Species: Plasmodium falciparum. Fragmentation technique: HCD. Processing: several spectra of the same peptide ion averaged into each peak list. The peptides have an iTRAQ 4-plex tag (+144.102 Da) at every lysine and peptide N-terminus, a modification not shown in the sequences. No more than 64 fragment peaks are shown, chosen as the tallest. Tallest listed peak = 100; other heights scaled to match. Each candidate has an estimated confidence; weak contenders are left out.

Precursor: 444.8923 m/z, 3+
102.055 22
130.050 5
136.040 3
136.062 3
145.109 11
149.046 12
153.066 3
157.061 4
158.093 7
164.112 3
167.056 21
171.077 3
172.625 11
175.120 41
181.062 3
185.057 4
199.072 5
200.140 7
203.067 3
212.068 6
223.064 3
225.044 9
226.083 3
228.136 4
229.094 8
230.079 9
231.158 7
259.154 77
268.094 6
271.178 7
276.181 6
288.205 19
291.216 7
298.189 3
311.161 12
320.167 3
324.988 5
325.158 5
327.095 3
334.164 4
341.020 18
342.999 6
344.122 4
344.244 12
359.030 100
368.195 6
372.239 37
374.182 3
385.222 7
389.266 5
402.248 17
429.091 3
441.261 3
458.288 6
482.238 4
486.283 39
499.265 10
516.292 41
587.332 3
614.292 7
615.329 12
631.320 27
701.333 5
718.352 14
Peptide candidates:
  NINESDNNIR	almost certain
Modified residues: only the fixed ones | Calculated monoisotopic mass: 1331.6551 Da | Cleavages seen: 9 of 9
Peak labels: 102.055 is imm. E, 145.109 is tag ion, 158.093 is y1-NH3, 175.120 is y1, 185.057 is internal SD-H2O, 200.140 is internal IN-CO, 203.067 is internal SD, 228.136 is internal IN, 229.094 is internal NN, 230.079 is internal DN, 231.158 is a1, 259.154 is b1, 271.178 is y2-NH3, 288.205 is y2, 344.122 is internal DNN, 344.244 is a2, 372.239 is b2, 385.222 is y3-NH3, 402.248 is y3, 458.288 is a3, 486.283 is b3, 499.265 is y4-NH3, 516.292 is y4, 587.332 is a4, 614.292 is y5-NH3, 615.329 is b4, 631.320 is y5, 718.352 is y6